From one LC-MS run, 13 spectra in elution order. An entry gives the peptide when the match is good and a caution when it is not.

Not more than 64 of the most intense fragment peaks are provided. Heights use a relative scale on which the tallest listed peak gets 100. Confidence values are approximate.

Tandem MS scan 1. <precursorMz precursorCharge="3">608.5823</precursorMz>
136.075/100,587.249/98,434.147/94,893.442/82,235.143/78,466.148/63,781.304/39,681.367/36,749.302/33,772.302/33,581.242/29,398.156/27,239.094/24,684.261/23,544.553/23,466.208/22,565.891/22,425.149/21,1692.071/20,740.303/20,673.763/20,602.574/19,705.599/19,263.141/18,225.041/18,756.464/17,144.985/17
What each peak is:
- y5, 681.367
- y7 +PD, 893.442
- y11^2+, 684.261
- y13^2+ +GH, 781.304
- b2 +YV, 263.141
- b8^2+, 466.148
- y13-CH4SO^2+, 749.302
- y13-H2O^2+, 772.302
- a2, 235.143
- prec-CH4SO^3+, 587.249
- prec-H2O^3+, 602.574
- immonium Y, 136.075
Possible identities: {"YVGHSM(ox)SDPDSQYRK with a calcium ion in place of two protons (+37.947 Da) (unlocalised)": "40%"}

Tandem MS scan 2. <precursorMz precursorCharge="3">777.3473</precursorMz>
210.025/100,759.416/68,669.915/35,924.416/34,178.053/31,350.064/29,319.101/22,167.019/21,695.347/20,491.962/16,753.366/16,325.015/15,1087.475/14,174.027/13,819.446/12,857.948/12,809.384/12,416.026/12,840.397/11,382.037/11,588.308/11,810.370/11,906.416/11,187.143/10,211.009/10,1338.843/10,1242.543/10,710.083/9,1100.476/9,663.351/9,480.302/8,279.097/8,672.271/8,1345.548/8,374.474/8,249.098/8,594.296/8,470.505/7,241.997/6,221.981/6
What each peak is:
- y5, 594.296
- y6 +T, 695.347
- y7 +N(deam), 810.370
- y8 +N, 924.416
- y9 +Y, 1087.475
- b7, 753.366
- b8 +S, 840.397
- b13, 1242.543
Possible identities: {"FRGYTGASSGGSNYNN(deam)TTNFGR via the M+1 peak": "60%", "FRGYTGASSGGSNYN(deam)NTTNFGR via the M+1 peak": "30%"}

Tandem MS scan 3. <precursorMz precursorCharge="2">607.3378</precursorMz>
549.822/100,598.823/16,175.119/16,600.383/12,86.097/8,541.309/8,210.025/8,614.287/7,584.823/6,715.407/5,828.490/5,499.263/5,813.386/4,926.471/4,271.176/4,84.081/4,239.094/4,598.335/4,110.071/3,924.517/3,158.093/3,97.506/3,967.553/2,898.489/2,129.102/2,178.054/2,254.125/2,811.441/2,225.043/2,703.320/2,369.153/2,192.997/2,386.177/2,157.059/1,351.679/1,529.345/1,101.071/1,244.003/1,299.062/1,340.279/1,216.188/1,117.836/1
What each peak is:
- y1 +R, 175.119
- y4 +QLL, 529.345
- y5 +A, 600.383
- y6 +D, 715.407
- y7 +L, 828.490
- y9^2+ +NR, 549.822
- b3 +N(deam)NR, 386.177
- b4 +L, 499.263
- b5 +D, 614.287
- b7 +AQ, 813.386
- b8 +L, 926.471
- y1-NH3, 158.093
- y2-NH3, 271.176
- y9-NH3^2+, 541.309
- b3-NH3, 369.153
- prec-H2O^2+, 598.335
- prec-NH3^2+, 598.823
- immonium L/I, 86.097
- immonium Q, 101.071
Possible identities: {"N(deam)NRLDAQLLR": "99%"}
Calculated mass: 1212.6575 Da | Bond coverage: 8 of 9 | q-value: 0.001 | Residues the ladder does not order: N2-R3

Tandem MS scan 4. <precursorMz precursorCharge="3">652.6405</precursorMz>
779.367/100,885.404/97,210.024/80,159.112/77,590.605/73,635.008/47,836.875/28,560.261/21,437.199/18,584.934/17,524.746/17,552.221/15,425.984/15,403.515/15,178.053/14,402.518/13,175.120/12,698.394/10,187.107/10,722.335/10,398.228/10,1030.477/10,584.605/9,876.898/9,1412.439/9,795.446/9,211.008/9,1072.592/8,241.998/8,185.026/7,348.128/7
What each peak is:
- y1 +R, 175.120
- y3 +MM, 437.199
- y4 +D, 552.221
- y6 +AV, 722.335
- y13^2+, 779.367
- y14^2+ +D, 836.875
- y15^2+ +P, 885.404
- y15^3+, 590.605
- b2 +SV, 187.107
- y15-NH3^2+, 876.898
- a2, 159.112
Possible identities: {"SVPDHREIGQDAVDMMR": "90%"}
Calculated mass: 1954.8989 Da | Bond coverage: 7 of 16 | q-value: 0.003 | Residues the ladder does not order: S1-V2, H5-D11, A12-V13

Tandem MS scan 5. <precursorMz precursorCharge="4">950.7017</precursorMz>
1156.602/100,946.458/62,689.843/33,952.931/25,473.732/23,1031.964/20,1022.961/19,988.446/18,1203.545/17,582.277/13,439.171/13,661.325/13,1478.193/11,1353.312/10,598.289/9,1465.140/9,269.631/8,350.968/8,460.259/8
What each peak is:
- y7, 661.325
- y10 +PTS, 946.458
- y10^2+, 473.732
- y12 +PI, 1156.602
- b3 +N(deam)WH, 439.171
- b19^2+, 952.931
- b20^2+ +A, 988.446
- b21^2+ +S, 1031.964
- b21-H2O^2+, 1022.961
Possible identities: {"N(deam)WHAEGAAPSRAEEPSAAAASPSTGPAAPIPTSPSTSGGR": "55%"}

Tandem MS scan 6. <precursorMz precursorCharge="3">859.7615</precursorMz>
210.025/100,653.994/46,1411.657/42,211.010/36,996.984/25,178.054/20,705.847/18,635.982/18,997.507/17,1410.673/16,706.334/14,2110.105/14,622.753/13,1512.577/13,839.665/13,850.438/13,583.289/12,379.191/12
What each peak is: none made
Possible identities: unidentified

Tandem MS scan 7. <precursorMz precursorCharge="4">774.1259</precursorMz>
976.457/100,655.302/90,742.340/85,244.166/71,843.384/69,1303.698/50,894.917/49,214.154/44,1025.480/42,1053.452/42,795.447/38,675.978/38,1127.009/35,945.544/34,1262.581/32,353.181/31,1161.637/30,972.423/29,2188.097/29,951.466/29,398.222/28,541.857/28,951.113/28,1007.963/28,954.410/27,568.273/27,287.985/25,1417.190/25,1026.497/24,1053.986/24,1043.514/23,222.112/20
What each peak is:
- y4, 568.273
- y5 +S, 655.302
- y6 +S, 742.340
- y7 +T, 843.384
- y8 +E, 972.423
- y17^2+, 894.917
- y18^2+ +Y, 976.457
- y21^2+ +SDV, 1127.009
- y24^2+ +AEA, 1262.581
- y28^3+, 951.113
- y8-H2O, 954.410
- y28-H2O^2+, 1417.190
- b4-NH3, 353.181
- b11-NH3, 1025.480
- a2, 214.154
Possible identities: {"QIAGAKAEASDVYSGLRGSSATETSSYTER via the M+1 peak": "85%"}
Calculated mass: 3091.4694 Da | Bond coverage: 10 of 29 | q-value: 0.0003 | Protein: Uncharacterized protein (C3747_113g97, A0A2V2WEB9) | Residues: 134-163 | Protein's organism: Trypanosoma cruzi | Residues the ladder does not order: Q1-I2, A3-K6, A7-A9, S10-V12, S14-T22, Y27-R30

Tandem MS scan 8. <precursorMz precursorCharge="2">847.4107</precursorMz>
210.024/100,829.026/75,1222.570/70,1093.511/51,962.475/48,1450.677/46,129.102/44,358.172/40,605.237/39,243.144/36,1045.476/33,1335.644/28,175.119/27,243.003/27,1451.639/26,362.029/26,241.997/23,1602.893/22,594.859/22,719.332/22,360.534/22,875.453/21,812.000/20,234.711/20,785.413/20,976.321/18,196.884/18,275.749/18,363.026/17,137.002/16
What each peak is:
- y1 +R, 175.119
- y7, 875.453
- y8 +S, 962.475
- y9 +M, 1093.511
- y10 +E, 1222.570
- y11 +I, 1335.644
- y12 +D, 1450.677
- b2 +NK, 243.144
- b3 +D, 358.172
Possible identities: {"NKDIEMSIEEESLR via the M+1 peak": "99%"}
Calculated mass: 1691.8036 Da | Bond coverage: 7 of 13 | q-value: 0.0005 | Residues the ladder does not order: N1-K2, I8-L13

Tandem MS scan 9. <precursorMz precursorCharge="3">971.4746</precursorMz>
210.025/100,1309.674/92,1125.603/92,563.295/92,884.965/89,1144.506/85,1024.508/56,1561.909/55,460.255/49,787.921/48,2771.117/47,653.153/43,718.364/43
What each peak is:
- y13, 1125.603
- y13^2+, 563.295
- y15 +PS, 1309.674
- y18^2+ +PPA, 787.921
- y20^2+ +PP, 884.965
- b11, 1144.506
- internal PPPPA, 460.255
Possible identities: {"VGQPGFNDDDVPPPPAPSPPPSAASAAASAK": "60%"}

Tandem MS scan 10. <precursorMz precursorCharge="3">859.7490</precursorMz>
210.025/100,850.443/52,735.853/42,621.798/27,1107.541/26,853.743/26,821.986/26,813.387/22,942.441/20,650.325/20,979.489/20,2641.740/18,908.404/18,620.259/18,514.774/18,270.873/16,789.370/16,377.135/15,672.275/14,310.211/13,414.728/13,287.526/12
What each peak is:
- y5, 650.325
- y7 +TV, 850.443
- y8 +E, 979.489
- y9 +Q, 1107.541
- b7, 813.387
- b8 +E, 942.441
- b11^2+ +GKD, 621.798
- b13^2+ +LD, 735.853
- prec-H2O^3+, 853.743
Possible identities: {"C(pyrocam)LAERVTEGKDLDQETVTTLC(cam)R": "35%"}

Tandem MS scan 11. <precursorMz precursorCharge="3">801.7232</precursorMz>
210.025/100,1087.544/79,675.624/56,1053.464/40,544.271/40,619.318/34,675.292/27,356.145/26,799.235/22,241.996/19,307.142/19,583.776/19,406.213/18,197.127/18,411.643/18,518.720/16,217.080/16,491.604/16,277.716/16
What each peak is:
- y2 +C(cam)K, 307.142
- y3 +V, 406.213
- y6 +AAA, 619.318
- y10, 1087.544
- y10^2+, 544.271
- b11-H2O, 1053.464
- b12-H2O^2+, 583.776
- internal DT, 217.080
- internal PEE, 356.145
Possible identities: {"HSGLDTSSNATIMPEEIAAAVC(cam)K via the M+1 peak": "60%"}

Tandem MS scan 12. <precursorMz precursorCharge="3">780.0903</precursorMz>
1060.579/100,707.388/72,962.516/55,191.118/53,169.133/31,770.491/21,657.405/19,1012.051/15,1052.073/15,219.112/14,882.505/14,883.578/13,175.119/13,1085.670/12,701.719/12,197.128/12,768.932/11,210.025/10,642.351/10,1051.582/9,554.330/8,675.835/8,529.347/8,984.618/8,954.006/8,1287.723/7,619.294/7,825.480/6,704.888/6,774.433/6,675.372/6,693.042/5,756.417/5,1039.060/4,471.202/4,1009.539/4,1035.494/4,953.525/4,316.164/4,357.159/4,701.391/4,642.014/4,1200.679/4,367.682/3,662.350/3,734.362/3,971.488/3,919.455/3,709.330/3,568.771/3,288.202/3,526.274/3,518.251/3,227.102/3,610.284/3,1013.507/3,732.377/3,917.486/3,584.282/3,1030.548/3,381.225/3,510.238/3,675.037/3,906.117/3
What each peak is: none made
Possible identities: unidentified

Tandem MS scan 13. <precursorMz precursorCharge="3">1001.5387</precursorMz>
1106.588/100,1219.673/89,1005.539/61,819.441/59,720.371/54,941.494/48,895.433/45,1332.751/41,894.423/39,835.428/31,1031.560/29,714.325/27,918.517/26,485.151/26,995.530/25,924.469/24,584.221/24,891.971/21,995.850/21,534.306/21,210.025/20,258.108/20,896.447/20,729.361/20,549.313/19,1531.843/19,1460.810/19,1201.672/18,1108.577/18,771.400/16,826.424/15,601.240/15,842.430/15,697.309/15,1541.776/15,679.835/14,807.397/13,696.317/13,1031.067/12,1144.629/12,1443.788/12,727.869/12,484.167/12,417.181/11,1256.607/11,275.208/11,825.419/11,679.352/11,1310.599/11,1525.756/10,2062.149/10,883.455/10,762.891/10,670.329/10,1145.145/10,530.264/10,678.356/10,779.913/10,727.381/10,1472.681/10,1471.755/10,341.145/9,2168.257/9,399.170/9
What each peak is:
- y2 +KK, 275.208
- y4 +MQ, 534.306
- y6 +GE, 720.371
- y7 +V, 819.441
- y8 +V, 918.517
- y9 +S, 1005.539
- y10 +T, 1106.588
- y11 +L, 1219.673
- y12 +L, 1332.751
- y13 +Q, 1460.810
- y14 +A, 1531.843
- b11, 1256.607
- b12^2+ +T, 679.352
- b14 +LA, 1541.776
- b14^2+, 771.400
- b15^2+ +Q, 835.428
- b16^2+ +L, 891.971
- y11-H2O, 1201.672
- y13-NH3, 1443.788
- b12-H2O^2+, 670.329
- b13-NH3^2+, 727.381
- b14-NH3^2+, 762.891
- b15-H2O^2+, 826.424
- b16-NH3^2+, 883.455
- prec-NH3^3+, 995.530
- internal VGEM, 417.181
Possible identities: {"QKENVLNVPSM(ox)TLAQLLTSVVGEMQKK via the M+1 peak": "90%"}
Calculated mass: 3000.5988 Da | Bond coverage: 13 of 26 | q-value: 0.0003 | Protein: Putative mitochondrial RNA binding protein (C4B63_44g192, A0A2V2V6W5) | Residues: 48-74 | Protein's organism: Trypanosoma cruzi | Residues the ladder does not order: Q1-M11, G22-E23, M24-Q25

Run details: The study covers Leishmania tarentolae and Trypanosoma cruzi cruzi. Cleavage enzyme: trypsin. Spectrometer: Q Exactive.